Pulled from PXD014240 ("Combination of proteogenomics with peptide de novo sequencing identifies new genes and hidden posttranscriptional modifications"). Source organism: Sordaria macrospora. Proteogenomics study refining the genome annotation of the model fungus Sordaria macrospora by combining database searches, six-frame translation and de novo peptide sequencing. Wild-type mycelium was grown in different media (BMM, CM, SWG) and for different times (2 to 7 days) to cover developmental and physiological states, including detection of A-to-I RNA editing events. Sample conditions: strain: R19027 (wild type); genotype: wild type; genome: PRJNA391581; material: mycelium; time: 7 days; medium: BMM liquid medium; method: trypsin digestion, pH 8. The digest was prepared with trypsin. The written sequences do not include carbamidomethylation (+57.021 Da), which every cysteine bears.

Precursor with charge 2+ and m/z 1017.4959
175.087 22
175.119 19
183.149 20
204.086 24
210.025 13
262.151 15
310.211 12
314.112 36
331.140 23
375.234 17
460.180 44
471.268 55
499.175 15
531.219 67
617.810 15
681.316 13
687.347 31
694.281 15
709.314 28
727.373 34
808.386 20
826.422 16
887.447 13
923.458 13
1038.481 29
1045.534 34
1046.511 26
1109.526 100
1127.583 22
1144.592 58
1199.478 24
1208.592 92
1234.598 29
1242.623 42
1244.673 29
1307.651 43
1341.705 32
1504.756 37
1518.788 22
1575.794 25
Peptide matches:
  EDGTGGPIVVADM[+15.9949]SSNILSR: 90%
Modified residues: oxidation on M13
Error: +1.8 ppm
Bonds covered: 8 of 19
Peak assignments: y1 at 175.119; y2 at 262.151; internal PIV at 310.211; y3 at 375.234; b6-H2O at 499.175; b8-H2O at 709.314; b9-H2O at 808.386; y8 at 923.458; y9 at 1038.481; y10 at 1109.526; y11-CH4SO at 1144.592; y11 at 1208.592; y12 at 1307.651